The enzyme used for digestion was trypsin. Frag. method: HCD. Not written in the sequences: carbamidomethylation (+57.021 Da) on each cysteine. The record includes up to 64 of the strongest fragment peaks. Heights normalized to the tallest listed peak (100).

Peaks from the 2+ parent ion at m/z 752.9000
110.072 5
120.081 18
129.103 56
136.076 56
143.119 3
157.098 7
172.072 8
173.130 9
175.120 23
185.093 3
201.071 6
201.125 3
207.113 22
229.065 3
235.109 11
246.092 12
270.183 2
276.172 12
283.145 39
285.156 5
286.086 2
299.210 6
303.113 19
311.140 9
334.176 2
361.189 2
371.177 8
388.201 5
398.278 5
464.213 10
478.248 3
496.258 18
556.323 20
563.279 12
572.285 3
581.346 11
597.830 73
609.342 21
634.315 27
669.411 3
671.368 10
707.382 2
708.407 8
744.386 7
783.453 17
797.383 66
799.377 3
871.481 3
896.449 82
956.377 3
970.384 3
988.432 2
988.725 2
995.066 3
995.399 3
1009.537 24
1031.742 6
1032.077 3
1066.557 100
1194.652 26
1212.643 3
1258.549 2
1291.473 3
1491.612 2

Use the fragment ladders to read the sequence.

In neutral form, the 2+ precursor at m/z 752.9000 has a mass of 1503.785 Da.

Stepping through the y ions from the C-terminus, beginning from water plus a proton (19.018):
y1 175.120: +156.102 = R
y? 464.213: +289.093 = a gap that fits C(+57.02) + E (order open)
y? 563.279: +99.066 = V
y? 634.315: +71.036 = A
y? 797.383: +163.068 = Y
y? 896.449: +99.066 = V
y? 1009.537: +113.088 = L/I
y? 1066.557: +57.020 = G
y? 1194.652: +128.095 = K
The whole peptide (MH+) lies 310.14 above the last y ion, matching a gap that fits F + Y (order open)

b series, N-terminal end first, starting from the mass of a proton (1.007):
b2 311.140: +310.133 = a gap that fits F + Y (order open)
b4 496.258: +185.118 = a gap that fits G + K (order open)
b5 609.342: +113.084 = L/I
b6 708.407: +99.065 = V
b7 871.481: +163.074 = Y

These singly charged ions give only part of the sequence: [gap 310.133]KGLVYAV[gap 289.093]R. L is written for L/I.

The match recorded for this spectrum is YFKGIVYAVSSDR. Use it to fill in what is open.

YF accounts for the 310.133 gap (calc. 310.132).
SSD accounts for the 289.093 gap (calc. 289.091).
The whole peptide comes to 1503.772 Da, against 1503.785 measured.

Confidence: very strong, 99%
What each peak is: 120.081 Imm-F | 136.076 Imm-Y | 175.120 y1 | 207.113 internal-YA-28 | 235.109 internal-YA | 270.183 internal-GIV | 276.172 internal-FK | 283.145 a2 | 299.210 internal-KGI | 311.140 b2 | 334.176 internal-VYA | 398.278 internal-KGIV | 464.213 y4 | 478.248 b4-18 | 496.258 b4 | 563.279 y5 | 581.346 a5 | 597.830 y11^2 | 609.342 b5 | 634.315 y6 | 671.368 y12^2 | 708.407 b6 | 744.386 precursor-17^2 | 797.383 y7 | 871.481 b7 | 896.449 y8 | 1009.537 y9 | 1066.557 y10 | 1194.652 y11